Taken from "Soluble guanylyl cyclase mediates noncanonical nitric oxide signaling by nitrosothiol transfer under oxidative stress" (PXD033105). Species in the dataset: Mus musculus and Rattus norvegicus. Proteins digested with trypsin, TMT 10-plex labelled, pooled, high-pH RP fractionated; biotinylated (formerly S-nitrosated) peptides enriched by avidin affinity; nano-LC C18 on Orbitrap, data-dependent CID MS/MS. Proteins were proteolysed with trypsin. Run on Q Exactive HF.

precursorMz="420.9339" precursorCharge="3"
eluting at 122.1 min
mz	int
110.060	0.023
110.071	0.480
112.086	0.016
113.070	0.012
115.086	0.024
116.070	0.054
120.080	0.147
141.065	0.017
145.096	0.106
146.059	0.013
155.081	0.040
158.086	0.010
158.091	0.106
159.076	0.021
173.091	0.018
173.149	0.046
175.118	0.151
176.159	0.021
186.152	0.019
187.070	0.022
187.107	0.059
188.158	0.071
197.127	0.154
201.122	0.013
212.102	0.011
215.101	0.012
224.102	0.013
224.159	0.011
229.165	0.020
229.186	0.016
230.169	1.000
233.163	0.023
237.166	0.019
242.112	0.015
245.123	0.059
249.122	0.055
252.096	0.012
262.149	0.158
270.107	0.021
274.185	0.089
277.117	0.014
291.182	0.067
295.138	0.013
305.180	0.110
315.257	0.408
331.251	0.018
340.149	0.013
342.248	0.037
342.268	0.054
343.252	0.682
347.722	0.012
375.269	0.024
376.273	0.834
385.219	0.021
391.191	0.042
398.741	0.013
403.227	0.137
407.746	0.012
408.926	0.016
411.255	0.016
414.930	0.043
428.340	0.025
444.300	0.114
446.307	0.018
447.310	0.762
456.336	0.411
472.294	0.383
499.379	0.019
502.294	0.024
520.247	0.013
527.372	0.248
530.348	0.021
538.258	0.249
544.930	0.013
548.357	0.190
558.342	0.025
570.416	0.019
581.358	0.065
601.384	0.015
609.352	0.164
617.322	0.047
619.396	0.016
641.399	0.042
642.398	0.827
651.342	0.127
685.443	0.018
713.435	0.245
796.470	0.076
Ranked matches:
1) (tmt)-ILADATAK(tmt) (0.99)
Elemental formula: C51[13C]8H103N11[15N]2O16; Monoisotopic mass: 1259.7855 Da; Precursor mass error: -4.4 ppm; Share of listed intensity explained: 61%; Backbone bonds with an ion: 7 of 7; Measured neutral mass: 1259.780 Da
Fragment matches:
145.096  int AT-28
155.081  int AT-18
159.076  int AD-28
173.091  int AT
187.070  int AD
224.159  y2^2+
230.169  cleaved tag
315.257  a1
343.252  b1
376.273  y1
414.930  parent-18^3+
428.340  a2
447.310  y2
456.336  b2
499.379  a3
527.372  b3
530.348  y3-18
548.357  y3
601.384  y4-18
619.396  y4
642.398  b4
685.443  a5
713.435  b5
796.470  b6-18